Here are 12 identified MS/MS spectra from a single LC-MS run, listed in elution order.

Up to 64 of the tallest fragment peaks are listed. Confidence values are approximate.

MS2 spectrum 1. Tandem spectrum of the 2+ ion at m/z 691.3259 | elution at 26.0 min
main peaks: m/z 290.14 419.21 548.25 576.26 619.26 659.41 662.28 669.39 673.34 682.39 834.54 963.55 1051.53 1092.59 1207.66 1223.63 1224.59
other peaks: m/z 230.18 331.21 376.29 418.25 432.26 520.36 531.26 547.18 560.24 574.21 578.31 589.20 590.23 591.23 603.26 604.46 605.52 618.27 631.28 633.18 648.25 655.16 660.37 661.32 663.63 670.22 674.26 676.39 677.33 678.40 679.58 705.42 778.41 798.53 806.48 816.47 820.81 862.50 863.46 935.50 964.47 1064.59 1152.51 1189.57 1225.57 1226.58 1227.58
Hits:
  (tmt)-TSWTEEEDR (prob. 99%)
Peaks accounted for:
| m/z | ion |
|---|---|
| 290.14 | y2 |
| 331.21 | b1 |
| 418.25 | b2 |
| 419.21 | y3 |
| 531.26 | y4-NH3 |
| 548.25 | y4 |
| 604.46 | b3 |
| 605.52 | b3 isotope |
| 677.33 | y5 |
| 682.39 | precursor-H2O 2+ |
| 705.42 | b4 |
| 778.41 | y6 |
| 806.48 | a5 |
| 816.47 | b5-H2O |
| 834.54 | b5 |
| 935.50 | a6 |
| 963.55 | b6 |
| 964.47 | y7 |
| 1051.53 | y8 |
| 1064.59 | a7 |
| 1092.59 | b7 |
| 1189.57 | b8-H2O |
| 1207.66 | b8 |

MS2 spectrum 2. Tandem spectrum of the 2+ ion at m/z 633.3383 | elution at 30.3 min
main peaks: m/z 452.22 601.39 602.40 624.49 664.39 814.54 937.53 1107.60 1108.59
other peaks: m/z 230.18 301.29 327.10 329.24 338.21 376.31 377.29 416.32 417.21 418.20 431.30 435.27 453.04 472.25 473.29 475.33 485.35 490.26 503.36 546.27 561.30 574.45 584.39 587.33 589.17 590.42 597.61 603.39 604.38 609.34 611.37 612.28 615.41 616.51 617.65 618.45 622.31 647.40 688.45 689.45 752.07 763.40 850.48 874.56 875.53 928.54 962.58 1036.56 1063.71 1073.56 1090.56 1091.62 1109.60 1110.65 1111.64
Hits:
  (tmt)-VSSVPDNYR (prob. 99%)
Peaks accounted for:
| m/z | ion |
|---|---|
| 301.29 | a1 |
| 329.24 | b1 |
| 338.21 | y2 |
| 416.32 | b2 |
| 435.27 | y3-NH3 |
| 452.22 | y3 |
| 453.04 | y3 isotope |
| 475.33 | a3 |
| 485.35 | b3-H2O |
| 503.36 | b3 |
| 574.45 | a4 |
| 584.39 | b4-H2O |
| 602.40 | b4 |
| 603.39 | b4 isotope |
| 624.49 | precursor-H2O 2+ |
| 647.40 | y5-NH3 |
| 664.39 | y5 |
| 763.40 | y6 |
| 814.54 | b6 |
| 850.48 | y7 |
| 928.54 | b7 |
| 937.53 | y8 |
| 1073.56 | b8-H2O |
| 1091.62 | b8 |

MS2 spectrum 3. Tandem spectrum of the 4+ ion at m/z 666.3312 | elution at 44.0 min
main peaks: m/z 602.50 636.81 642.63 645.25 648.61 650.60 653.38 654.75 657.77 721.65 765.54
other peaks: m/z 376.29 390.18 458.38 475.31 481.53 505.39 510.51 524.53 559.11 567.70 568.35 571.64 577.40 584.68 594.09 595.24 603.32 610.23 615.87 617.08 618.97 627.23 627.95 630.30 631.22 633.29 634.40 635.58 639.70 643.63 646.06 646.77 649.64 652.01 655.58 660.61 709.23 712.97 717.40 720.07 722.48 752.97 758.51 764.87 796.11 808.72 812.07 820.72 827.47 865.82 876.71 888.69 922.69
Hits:
  (tmt)-MLENTDNSSPSTEHSQGLEK(tmt) (prob. 90%)
Peaks accounted for:
| m/z | ion |
|---|---|
| 376.29 | y1 |
| 505.39 | y2 |
| 717.40 | b4 |
| 721.65 | y11 2+ |
| 764.87 | y12 2+ |
| 808.72 | y13 2+ |
| 865.82 | y14 2+ |

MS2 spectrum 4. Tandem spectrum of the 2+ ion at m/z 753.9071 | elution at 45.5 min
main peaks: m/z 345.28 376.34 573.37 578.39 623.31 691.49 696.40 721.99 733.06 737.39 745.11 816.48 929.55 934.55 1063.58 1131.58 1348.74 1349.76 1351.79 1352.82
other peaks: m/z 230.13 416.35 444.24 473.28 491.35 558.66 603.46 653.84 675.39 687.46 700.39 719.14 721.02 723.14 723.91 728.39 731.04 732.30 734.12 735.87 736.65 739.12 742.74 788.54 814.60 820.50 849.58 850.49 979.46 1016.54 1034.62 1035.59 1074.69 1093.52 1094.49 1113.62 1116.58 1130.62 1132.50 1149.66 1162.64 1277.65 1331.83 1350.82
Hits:
  (tmt)-DVENELSDK(tmt) (prob. 99%)
Peaks accounted for:
| m/z | ion |
|---|---|
| 345.28 | b1 |
| 376.34 | y1 |
| 416.35 | a2 |
| 444.24 | b2 |
| 473.28 | y2-H2O |
| 491.35 | y2 |
| 573.37 | b3 |
| 578.39 | y3 |
| 687.46 | b4 |
| 691.49 | y4 |
| 745.11 | precursor-H2O 2+ |
| 816.48 | b5 |
| 820.50 | y5 |
| 929.55 | b6 |
| 934.55 | y6 |
| 1016.54 | b7 |
| 1063.58 | y7 |
| 1113.62 | b8-H2O |
| 1131.58 | b8 |
| 1132.50 | b8 isotope |
| 1162.64 | y8 |

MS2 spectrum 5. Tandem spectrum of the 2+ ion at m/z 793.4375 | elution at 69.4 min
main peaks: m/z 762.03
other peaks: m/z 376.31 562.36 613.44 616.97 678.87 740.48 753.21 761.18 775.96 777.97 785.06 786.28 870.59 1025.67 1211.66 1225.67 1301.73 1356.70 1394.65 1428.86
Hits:
  (tmt)-SFQQLTM(ox)EK(tmt) (prob. 90%)
Peaks accounted for:
| m/z | ion |
|---|---|
| 376.31 | y1 |
| 753.21 | y4 |

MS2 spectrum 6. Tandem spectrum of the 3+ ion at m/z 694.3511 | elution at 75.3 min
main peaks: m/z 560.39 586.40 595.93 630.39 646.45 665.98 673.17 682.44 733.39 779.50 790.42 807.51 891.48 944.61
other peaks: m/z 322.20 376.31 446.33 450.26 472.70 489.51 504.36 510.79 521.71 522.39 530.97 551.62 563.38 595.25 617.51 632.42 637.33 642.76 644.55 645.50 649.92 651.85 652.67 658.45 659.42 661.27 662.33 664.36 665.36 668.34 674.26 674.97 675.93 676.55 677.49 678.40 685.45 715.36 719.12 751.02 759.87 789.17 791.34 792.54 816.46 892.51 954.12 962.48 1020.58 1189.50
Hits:
  (tmt)-SGSSIMVEVATGPSDSATR (prob. 90%)
Peaks accounted for:
| m/z | ion |
|---|---|
| 446.33 | y9 2+ or b7 2+ |
| 522.39 | y11-H2O 2+ |
| 560.39 | b9 2+ |
| 595.93 | y12 2+ or b10 2+ |
| 645.50 | y13 2+ |
| 646.45 | b11 2+ |
| 661.27 | b5 |
| 665.98 | b12-H2O 2+ |
| 674.97 | b12 2+ |
| 715.36 | y7-H2O |
| 733.39 | y7 |
| 790.42 | y8 |
| 791.34 | y8 isotope |
| 891.48 | y9 or b7 |
| 954.12 | b18 2+ |
| 962.48 | y10 |
| 1020.58 | b8 |

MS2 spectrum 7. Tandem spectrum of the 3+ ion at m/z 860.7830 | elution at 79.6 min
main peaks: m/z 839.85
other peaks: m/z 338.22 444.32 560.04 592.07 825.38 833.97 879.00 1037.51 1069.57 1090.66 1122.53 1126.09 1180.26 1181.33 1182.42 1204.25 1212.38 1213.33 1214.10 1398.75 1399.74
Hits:
  (tmt)-TLPNAIC(cam)VGAGDK(tmt)PM(ox)NEYR (prob. 90%)
Peaks accounted for:
| m/z | ion |
|---|---|
| 338.22 | y2 |
| 444.32 | b2 |
| 592.07 | y7 2+ |
| 825.38 | y6 |
| 1122.53 | b17 2+ |
| 1398.75 | b12 |

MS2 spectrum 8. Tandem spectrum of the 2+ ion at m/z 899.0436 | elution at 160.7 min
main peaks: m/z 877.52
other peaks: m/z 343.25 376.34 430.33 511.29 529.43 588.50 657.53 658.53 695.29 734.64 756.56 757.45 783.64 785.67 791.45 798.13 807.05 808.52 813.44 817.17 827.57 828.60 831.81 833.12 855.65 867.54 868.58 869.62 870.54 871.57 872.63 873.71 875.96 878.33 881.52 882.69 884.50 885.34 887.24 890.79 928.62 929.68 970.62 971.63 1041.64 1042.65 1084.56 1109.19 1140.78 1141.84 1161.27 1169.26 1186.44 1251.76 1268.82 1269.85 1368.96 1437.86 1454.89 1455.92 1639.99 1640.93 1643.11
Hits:
  (tmt)-ISVQVATPALNLSVR (prob. 99%)
Peaks accounted for:
| m/z | ion |
|---|---|
| 430.33 | b2 |
| 529.43 | b3 |
| 588.50 | y5 |
| 657.53 | b4 |
| 756.56 | b5 |
| 827.57 | b6 |
| 828.60 | b6 isotope |
| 869.62 | y8 |
| 870.54 | y8 isotope |
| 928.62 | b7 |
| 970.62 | y9 |
| 971.63 | y9 isotope |
| 1041.64 | y10 |
| 1140.78 | y11 |
| 1251.76 | y12-NH3 |
| 1268.82 | y12 |
| 1437.86 | y14-NH3 |
| 1454.89 | y14 |

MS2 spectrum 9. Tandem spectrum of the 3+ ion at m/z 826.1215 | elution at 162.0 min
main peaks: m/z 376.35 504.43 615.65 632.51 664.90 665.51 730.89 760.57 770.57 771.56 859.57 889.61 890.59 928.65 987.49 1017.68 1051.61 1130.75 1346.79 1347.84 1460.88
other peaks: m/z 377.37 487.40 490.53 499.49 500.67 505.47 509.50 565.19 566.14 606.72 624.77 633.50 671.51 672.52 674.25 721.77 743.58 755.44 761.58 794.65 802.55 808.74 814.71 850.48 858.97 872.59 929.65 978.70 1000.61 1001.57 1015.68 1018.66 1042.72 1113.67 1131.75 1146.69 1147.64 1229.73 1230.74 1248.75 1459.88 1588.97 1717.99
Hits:
  (tmt)-VNDLVGTSMTVLQEQQQK(tmt) (prob. 99%)
Peaks accounted for:
| m/z | ion |
|---|---|
| 376.35 | y1 |
| 377.37 | y1 isotope |
| 487.40 | y2-NH3 |
| 504.43 | y2 |
| 505.47 | y2 isotope |
| 509.50 | y6 2+ |
| 566.14 | y7 2+ |
| 615.65 | y8 2+ or b10-H2O 2+ |
| 624.77 | b10 2+ |
| 632.51 | y3 |
| 633.50 | y3 isotope |
| 664.90 | b11-H2O 2+ |
| 671.51 | b4 |
| 674.25 | b11 2+ |
| 721.77 | b12-H2O 2+ |
| 743.58 | y4-NH3 |
| 760.57 | y4 |
| 761.58 | y4 isotope |
| 770.57 | b5 |
| 771.56 | b5 isotope |
| 794.65 | b13 2+ |
| 858.97 | b14 2+ |
| 872.59 | y5-NH3 |
| 889.61 | y5 |
| 890.59 | y5 isotope |
| 928.65 | b7 |
| 929.65 | b7 isotope |
| 987.49 | b16 2+ |
| 1000.61 | y6-NH3 |
| 1001.57 | y6-NH3 isotope |
| 1015.68 | b8 |
| 1017.68 | y6 |
| 1018.66 | y6 isotope |
| 1113.67 | y7-NH3 |
| 1130.75 | y7 |
| 1131.75 | y7 isotope |
| 1146.69 | b9 |
| 1230.74 | b10-NH3 |
| 1346.79 | b11 |
| 1459.88 | b12 |

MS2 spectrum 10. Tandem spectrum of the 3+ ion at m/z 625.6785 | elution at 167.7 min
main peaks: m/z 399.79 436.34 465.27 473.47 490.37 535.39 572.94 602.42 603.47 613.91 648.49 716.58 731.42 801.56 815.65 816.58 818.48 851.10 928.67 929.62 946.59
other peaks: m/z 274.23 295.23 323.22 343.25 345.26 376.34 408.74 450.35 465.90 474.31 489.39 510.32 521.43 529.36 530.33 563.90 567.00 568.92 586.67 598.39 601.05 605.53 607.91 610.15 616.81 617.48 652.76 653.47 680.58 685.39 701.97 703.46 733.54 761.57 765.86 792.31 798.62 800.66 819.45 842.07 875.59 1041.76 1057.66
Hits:
  (tmt)-C(cam)VLTLLQSEEQAVR (prob. 99%)
Peaks accounted for:
| m/z | ion |
|---|---|
| 274.23 | y2 |
| 345.26 | y3 |
| 473.47 | y4 |
| 474.31 | y4 isotope |
| 489.39 | b2 |
| 529.36 | b7 2+ |
| 530.33 | y9 2+ |
| 563.90 | b8-H2O 2+ |
| 572.94 | b8 2+ |
| 602.42 | y5 or b3 |
| 701.97 | b10 2+ |
| 703.46 | b4 |
| 731.42 | y6 |
| 798.62 | b5-H2O |
| 801.56 | b12 2+ |
| 816.58 | b5 |
| 818.48 | y7 |
| 819.45 | y7 isotope |
| 842.07 | b13-H2O 2+ |
| 851.10 | b13 2+ |
| 929.62 | b6 |
| 946.59 | y8 |
| 1057.66 | b7 |

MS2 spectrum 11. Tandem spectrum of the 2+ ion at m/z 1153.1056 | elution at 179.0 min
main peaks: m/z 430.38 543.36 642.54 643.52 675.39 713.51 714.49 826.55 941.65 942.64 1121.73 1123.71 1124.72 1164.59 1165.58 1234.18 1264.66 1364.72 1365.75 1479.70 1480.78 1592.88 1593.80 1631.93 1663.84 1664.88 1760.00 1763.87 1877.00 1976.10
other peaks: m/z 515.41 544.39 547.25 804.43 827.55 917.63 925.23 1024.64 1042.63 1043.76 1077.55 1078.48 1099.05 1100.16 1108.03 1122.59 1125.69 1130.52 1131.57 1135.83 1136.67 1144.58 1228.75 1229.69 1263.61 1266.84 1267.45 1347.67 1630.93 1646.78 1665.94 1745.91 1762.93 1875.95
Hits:
  (tmt)-TVLVALDTVSC(cam)LEQGNNSR (prob. 99%)
Peaks accounted for:
| m/z | ion |
|---|---|
| 430.38 | b2 |
| 515.41 | a3 |
| 543.36 | b3 |
| 547.25 | y5 |
| 642.54 | b4 |
| 643.52 | b4 isotope |
| 675.39 | y6 |
| 713.51 | b5 |
| 714.49 | b5 isotope |
| 804.43 | y7 |
| 826.55 | b6 |
| 827.55 | b6 isotope |
| 917.63 | y8 |
| 941.65 | b7 |
| 1024.64 | b8-H2O |
| 1042.63 | b8 |
| 1077.55 | y9 |
| 1078.48 | y9 isotope |
| 1123.71 | b9-H2O |
| 1164.59 | y10 |
| 1228.75 | b10 |
| 1263.61 | y11 |
| 1347.67 | y12-NH3 |
| 1364.72 | y12 |
| 1479.70 | y13 |
| 1592.88 | y14 |
| 1630.93 | b13 |
| 1646.78 | y15-NH3 |
| 1663.84 | y15 |
| 1745.91 | y16-NH3 |
| 1762.93 | y16 |
| 1875.95 | y17 |

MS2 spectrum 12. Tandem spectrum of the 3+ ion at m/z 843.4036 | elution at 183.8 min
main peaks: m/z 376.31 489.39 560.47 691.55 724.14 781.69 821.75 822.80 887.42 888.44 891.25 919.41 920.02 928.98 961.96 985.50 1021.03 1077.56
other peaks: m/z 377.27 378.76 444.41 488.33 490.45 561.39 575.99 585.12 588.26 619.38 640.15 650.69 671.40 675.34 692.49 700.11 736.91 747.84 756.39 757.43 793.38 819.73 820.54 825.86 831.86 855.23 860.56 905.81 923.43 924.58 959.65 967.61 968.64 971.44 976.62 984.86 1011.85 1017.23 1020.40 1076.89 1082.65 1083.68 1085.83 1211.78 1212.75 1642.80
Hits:
  (tmt)-EEMHMPTTMEDFEMALK(tmt) (prob. 99%)
Peaks accounted for:
| m/z | ion |
|---|---|
| 376.31 | y1 |
| 377.27 | y1 isotope |
| 378.76 | b4 2+ |
| 444.41 | b5 2+ |
| 488.33 | b2 |
| 489.39 | y2 |
| 490.45 | y2 isotope |
| 560.47 | y3 |
| 561.39 | y3 isotope |
| 619.38 | b3 |
| 691.55 | y4 |
| 692.49 | y4 isotope |
| 724.14 | b10 2+ or y16 3+ |
| 756.39 | b4 |
| 757.43 | b4 isotope |
| 781.69 | b11 2+ |
| 820.54 | y5 |
| 821.75 | y12 2+ |
| 855.23 | b12 2+ |
| 887.42 | b5 |
| 888.44 | b5 isotope |
| 919.41 | b13 2+ |
| 967.61 | y6 |
| 968.64 | y6 isotope |
| 984.86 | b14 2+ |
| 1020.40 | b15 2+ |
| 1021.03 | y15 2+ |
| 1082.65 | y7 |
| 1085.83 | y16 2+ |
| 1211.78 | y8 |
| 1212.75 | y8 isotope |

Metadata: The biological material was derived from Homo sapiens. Sample conditions: run type: fraction series; strain: Jurkat; material: cells; health: T-cell acute lymphoblastic leukemia cell line; time: 4 hours; tmt channels: vehicle (DMSO) x3, ALV1 1 µM, ALV2 1 µM; fraction: 11. Digestion protease: trypsin. Recorded with CID fragmentation (instrument: Orbitrap Fusion Lumos). Fragment masses are of low resolution, good to about 0.5 m/z.